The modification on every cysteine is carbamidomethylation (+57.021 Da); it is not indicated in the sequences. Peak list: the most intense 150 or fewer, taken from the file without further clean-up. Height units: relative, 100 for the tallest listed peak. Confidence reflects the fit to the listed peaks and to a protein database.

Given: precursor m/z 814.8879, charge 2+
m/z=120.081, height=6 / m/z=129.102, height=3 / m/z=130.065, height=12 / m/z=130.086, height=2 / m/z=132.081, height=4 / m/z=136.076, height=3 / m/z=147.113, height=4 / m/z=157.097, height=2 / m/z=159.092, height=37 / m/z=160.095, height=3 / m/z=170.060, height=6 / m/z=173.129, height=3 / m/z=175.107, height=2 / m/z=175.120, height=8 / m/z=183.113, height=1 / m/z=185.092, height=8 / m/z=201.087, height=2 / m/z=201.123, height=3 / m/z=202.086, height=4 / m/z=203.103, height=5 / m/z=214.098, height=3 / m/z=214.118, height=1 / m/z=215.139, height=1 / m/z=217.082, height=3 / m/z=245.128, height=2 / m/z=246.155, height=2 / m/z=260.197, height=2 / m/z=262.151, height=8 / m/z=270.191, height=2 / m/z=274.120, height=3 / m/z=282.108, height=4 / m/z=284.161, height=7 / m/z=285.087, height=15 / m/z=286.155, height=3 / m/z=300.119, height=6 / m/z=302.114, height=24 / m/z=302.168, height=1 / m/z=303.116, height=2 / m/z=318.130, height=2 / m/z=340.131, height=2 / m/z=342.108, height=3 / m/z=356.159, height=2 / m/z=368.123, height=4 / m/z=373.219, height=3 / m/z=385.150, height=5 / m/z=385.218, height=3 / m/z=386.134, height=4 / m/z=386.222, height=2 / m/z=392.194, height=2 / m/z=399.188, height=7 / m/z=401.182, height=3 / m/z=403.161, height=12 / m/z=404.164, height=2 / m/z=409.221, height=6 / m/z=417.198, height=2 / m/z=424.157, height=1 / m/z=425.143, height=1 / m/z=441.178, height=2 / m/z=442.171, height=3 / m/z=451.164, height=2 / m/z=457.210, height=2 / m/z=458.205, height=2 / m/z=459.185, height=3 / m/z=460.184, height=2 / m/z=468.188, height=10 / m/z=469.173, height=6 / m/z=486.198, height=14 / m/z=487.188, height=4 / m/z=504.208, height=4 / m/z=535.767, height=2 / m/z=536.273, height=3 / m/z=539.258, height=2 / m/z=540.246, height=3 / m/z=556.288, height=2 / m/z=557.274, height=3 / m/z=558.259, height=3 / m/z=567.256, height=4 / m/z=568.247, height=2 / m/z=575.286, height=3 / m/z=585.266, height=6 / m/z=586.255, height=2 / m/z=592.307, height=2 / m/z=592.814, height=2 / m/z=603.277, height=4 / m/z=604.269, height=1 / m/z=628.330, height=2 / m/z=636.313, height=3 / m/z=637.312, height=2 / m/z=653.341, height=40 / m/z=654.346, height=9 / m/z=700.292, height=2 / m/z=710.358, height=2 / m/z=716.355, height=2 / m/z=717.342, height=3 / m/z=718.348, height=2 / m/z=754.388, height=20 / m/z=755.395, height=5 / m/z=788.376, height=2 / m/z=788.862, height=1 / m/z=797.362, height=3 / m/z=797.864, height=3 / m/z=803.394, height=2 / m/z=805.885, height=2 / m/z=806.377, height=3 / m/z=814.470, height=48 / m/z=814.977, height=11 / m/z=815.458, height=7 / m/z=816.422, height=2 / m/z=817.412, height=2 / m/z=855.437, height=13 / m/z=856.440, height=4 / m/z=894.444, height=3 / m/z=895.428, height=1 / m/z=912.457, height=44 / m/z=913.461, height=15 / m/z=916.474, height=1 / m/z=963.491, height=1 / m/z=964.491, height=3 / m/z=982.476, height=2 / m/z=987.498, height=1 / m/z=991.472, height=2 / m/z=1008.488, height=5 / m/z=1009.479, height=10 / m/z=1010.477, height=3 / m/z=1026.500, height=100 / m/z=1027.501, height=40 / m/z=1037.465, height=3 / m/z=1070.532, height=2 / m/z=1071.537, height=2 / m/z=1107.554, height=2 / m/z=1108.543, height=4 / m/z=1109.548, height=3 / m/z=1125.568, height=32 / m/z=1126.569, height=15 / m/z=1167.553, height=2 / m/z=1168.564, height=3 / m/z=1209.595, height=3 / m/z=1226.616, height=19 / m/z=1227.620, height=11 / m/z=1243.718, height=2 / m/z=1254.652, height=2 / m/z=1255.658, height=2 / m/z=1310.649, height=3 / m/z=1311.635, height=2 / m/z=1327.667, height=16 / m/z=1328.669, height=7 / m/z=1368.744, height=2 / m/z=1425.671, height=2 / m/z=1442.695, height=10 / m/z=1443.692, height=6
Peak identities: [(175.120, "y1+"), (262.151, "y2+"), (409.221, "y3+"), (556.288, "y4+"), (653.341, "y5+"), (754.388, "y6+"), (855.437, "y7+"), (912.457, "y8+"), (1026.500, "y9+"), (1125.568, "y10+"), (1226.616, "y11+"), (1327.667, "y12+"), (1442.695, "y13+"), (302.114, "b2+"), (403.161, "b3+"), (504.208, "b4+"), (603.277, "b5+"), (245.128, "y2-NH3+"), (392.194, "y3-NH3+"), (539.258, "y4-NH3+"), (636.313, "y5-NH3+"), (894.444, "y8-H2O+"), (895.428, "y8-NH3+"), (1008.488, "y9-H2O+"), (1009.479, "y9-NH3+"), (1107.554, "y10-H2O+"), (1108.543, "y10-NH3+"), (1209.595, "y11-NH3+"), (1310.649, "y12-NH3+"), (1425.671, "y13-NH3+"), (385.150, "b3-H2O+"), (486.198, "b4-H2O+"), (585.266, "b5-H2O+"), (700.292, "b6-NH3+"), (274.120, "a2+"), (575.286, "a5+"), (805.885, "prec-H2O++"), (806.377, "prec-NH3++"), (173.129, "int TV-CO"), (175.107, "int TT-CO"), (183.113, "int TV-H2O"), (185.092, "int TT-H2O"), (201.123, "int TV"), (203.103, "int TT"), (214.118, "int VN"), (217.082, "int DT"), (284.161, "int TTV-H2O"), (300.119, "int DTT-H2O"), (302.168, "int TTV"), (318.130, "int DTT"), (417.198, "int DTTV"), (120.081, "immonium F"), (159.092, "immonium W"), (160.095, "immonium W 13C"), (303.116, "b2+ 13C"), (404.164, "b3+ 13C"), (637.312, "y5-NH3+ 13C"), (654.346, "y5+ 13C"), (755.395, "y6+ 13C"), (856.440, "y7+ 13C"), (913.461, "y8+ 13C"), (1010.477, "y9-NH3+ 13C"), (1027.501, "y9+ 13C"), (1109.548, "y10-NH3+ 13C"), (1126.569, "y10+ 13C"), (1227.620, "y11+ 13C"), (1328.669, "y12+ 13C"), (1443.692, "y13+ 13C")]
ID: WDTTVNGTTPFFSR
Reliability: 99%
Formula: C74H105N19O23 | Mass error: -1.1 ppm | Share of listed intensity explained: 69% | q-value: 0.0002 | Residues whose order the peaks leave open: none

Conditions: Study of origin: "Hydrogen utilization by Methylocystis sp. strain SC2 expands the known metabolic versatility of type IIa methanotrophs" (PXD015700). The sample derives from Methylocystis hydrogenophila. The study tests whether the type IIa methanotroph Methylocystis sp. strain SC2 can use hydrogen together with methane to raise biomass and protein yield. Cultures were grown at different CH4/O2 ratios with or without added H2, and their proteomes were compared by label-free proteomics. The enzyme used for digestion was trypsin. Measured on Q Exactive.